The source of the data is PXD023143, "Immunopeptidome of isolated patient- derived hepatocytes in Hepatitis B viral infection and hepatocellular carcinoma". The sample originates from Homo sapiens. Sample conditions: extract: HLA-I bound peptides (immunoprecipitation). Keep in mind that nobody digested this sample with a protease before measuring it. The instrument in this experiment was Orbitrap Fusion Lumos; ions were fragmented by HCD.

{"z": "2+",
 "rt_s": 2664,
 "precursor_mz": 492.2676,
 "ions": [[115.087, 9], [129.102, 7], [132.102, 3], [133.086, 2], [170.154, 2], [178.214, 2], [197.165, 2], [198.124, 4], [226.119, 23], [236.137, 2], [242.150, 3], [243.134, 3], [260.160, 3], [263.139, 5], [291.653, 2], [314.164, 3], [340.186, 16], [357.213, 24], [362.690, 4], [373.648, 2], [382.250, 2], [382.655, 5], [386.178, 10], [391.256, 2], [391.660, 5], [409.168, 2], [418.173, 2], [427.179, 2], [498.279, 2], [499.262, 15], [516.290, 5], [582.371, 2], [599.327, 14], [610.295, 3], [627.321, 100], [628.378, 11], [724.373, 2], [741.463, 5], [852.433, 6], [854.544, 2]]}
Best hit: GRGDIQPQL, confident
Modified residues: none; Mass error: +1.1 ppm; Matched intensity: 74%; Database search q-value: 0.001; From protein: Protein MTSS 1 (MTSS1, O43312); Observed mass: 982.521 Da; Order not fixed by the main ion series: G1-D4
Assignments: {"132.102": "y1", "198.124": "internal QP-CO", "226.119": "internal QP", "242.150": "y2-H2O", "243.134": "y2-NH3", "260.160": "y2", "314.164": "b6²⁺", "340.186": "y3-NH3", "357.213": "y3", "362.690": "b7²⁺", "386.178": "b4", "499.262": "b5", "599.327": "a6", "610.295": "b6-NH3", "627.321": "b6", "724.373": "b7", "852.433": "b8"}